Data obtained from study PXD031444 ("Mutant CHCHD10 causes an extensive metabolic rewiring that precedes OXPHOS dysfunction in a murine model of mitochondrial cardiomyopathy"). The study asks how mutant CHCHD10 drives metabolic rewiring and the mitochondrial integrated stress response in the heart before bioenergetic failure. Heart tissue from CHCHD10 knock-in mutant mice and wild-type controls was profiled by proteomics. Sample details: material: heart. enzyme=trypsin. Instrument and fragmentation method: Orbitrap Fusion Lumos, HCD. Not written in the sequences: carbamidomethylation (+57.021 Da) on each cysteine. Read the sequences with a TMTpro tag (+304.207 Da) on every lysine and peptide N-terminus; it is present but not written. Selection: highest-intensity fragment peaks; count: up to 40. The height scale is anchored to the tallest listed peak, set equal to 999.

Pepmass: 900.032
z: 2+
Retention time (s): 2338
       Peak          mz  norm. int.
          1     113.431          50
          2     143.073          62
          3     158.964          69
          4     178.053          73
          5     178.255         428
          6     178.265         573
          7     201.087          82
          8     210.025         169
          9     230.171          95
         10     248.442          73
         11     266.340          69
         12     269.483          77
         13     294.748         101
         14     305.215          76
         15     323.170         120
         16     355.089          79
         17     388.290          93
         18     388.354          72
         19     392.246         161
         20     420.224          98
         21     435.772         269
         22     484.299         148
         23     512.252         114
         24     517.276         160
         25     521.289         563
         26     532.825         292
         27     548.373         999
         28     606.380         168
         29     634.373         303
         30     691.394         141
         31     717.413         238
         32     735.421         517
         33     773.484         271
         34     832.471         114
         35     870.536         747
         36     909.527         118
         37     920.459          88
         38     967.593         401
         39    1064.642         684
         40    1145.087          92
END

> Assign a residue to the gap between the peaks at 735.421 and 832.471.
The two peaks differ by 97.050; this matches proline (P), residue mass 97.053.

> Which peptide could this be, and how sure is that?
SEITPPPPQPK
Est. probability: 0.99
Other possibilities: none

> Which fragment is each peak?
305.215: tag ion; 323.170: int. PPQ; 392.246: b1; 420.224: int. PPPQ; 435.772: y5++; 484.299: y6++; 517.276: int. PPPPQ; 521.289: b2; 532.825: y7++; 548.373: y2; 606.380: a3; 634.373: b3; 717.413: b4-H2O; 735.421: b4; 773.484: y4; 832.471: b5; 870.536: y5; 967.593: y6; 1064.642: y7

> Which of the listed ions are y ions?
y2, y4, y5, y6 and y7.

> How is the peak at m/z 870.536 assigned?
The peak at m/z 870.536 is y5: the last 5 residues (PPQPK), charge 1+.